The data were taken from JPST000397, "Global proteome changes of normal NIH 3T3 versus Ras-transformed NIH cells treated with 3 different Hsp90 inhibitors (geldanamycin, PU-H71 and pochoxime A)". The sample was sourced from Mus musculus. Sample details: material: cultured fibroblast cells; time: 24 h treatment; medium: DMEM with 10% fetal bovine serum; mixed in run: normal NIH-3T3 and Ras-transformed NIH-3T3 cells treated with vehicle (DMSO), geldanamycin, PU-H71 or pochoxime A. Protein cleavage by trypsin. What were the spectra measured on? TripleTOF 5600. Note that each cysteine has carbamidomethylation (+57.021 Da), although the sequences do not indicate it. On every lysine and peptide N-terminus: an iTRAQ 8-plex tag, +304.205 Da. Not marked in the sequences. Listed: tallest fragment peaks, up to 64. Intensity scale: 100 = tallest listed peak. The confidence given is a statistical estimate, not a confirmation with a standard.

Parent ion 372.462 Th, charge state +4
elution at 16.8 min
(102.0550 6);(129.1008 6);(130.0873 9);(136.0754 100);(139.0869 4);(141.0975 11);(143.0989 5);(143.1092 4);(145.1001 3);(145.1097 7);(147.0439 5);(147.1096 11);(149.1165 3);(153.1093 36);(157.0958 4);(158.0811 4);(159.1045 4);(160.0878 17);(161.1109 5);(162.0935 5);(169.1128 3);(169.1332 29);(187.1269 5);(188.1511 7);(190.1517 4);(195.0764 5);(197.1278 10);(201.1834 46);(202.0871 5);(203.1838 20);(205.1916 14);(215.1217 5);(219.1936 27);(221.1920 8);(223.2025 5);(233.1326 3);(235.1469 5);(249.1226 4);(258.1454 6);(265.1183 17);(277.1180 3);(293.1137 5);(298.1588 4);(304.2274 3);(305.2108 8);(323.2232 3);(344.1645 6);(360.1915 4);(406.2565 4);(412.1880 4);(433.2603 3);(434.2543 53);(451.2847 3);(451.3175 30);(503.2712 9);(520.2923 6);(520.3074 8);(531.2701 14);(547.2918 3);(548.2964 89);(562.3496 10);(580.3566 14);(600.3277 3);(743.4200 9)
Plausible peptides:
1. ENPVYEK (very high, 99%)
Monoisotopic mass: 1485.8289 Da
Share of listed intensity explained: 53%
Cleavages seen: 5 of 6
From protein: Large ribosomal subunit protein uL18 (Rpl5, P47962)
Residues: 249-255
Measured neutral mass: 1485.819 Da
Peak annotations: Imm-E (102.0550); Imm-Y (136.0754); int PV-28 (169.1332); int PV (197.1278); int YE-28 (265.1183); int YE (293.1137); cleaved tag (305.2108); int PVY (360.1915); a1 (406.2565); b1 (434.2543); y1 (451.3175); a2 (520.3074); b2-17 (531.2701); b2 (548.2964); y2-18 (562.3496); y2 (580.3566); y3 (743.4200)